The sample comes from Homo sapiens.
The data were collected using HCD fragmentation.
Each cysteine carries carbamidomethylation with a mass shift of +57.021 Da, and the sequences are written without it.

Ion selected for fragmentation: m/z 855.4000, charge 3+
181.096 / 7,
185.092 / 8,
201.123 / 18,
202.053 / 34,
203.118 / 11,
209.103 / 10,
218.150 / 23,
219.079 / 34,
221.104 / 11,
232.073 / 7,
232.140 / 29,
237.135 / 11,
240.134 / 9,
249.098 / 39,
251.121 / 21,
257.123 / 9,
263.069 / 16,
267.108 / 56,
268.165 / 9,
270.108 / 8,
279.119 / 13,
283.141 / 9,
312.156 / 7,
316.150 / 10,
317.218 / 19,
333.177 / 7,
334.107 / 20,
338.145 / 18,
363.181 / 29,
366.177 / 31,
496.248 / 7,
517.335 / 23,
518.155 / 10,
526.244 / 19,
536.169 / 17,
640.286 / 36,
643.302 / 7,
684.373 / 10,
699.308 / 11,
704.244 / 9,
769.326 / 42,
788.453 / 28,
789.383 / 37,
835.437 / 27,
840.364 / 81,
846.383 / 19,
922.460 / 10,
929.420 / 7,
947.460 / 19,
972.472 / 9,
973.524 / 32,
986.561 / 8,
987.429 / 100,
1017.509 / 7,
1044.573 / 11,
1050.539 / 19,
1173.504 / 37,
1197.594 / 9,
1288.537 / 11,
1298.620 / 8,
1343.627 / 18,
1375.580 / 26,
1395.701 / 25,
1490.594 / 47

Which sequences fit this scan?
GQILANFKAMDSDWFAENYMGR [0.90]

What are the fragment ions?
232.140 [y2], 334.107 [internal MDS], 363.181 [y3], 526.244 [y4], 640.286 [y5], 769.326 [y6], 789.383 [b14++], 840.364 [y7], 987.429 [y8], 1173.504 [y9], 1288.537 [y10], 1375.580 [y11], 1490.594 [y12]

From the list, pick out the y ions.
y2, y3, y4, y5, y6, y7, y8, y9, y10, y11 and y12.

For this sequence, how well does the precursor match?
Theory gives m/z 855.3947; the error is then +6.1 ppm.

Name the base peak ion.
m/z 987.429 represents y8, namely the last 8 residues (FAENYMGR), charge 1+.

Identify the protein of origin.
Trifunctional enzyme subunit beta, mitochondrial (HADHB, P55084), residues 384 to 405.